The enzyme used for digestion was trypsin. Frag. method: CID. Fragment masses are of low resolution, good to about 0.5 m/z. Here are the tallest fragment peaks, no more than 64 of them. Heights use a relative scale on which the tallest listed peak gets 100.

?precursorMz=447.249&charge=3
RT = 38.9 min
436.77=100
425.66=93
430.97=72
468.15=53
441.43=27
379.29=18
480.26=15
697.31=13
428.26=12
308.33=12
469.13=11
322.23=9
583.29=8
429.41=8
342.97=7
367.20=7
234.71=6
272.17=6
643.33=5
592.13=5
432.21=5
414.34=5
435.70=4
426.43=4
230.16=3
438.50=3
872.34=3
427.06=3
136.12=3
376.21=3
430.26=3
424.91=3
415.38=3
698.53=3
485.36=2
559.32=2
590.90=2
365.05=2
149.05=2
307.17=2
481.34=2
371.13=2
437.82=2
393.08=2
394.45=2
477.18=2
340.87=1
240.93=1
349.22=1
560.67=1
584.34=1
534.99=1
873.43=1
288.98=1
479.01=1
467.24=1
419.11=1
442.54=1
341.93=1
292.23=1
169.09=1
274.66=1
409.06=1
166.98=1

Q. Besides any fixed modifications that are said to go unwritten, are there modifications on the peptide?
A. Yes, the peptide bears a TMT 6/10/11-plex tag on the N-terminus.

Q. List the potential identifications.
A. {"(+229.16)-HLYNDPVPR": "99%"}

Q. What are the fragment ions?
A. 436.77 b5++, 430.97 y7++, 468.15 y4+, 441.43 prec-H2O+++, 379.29 b4++, 480.26 b2+, 697.31 y6+, 469.13 y4+ iso1, 322.23 b3++, 583.29 y5+, 367.20 b1+, 234.71 y4++, 272.17 y2+, 643.33 b3+, 872.34 b5+, 136.12 Y immonium, 485.36 b6++, 481.34 b2+ iso1, 584.34 y5+ iso1, 873.43 b5+ iso1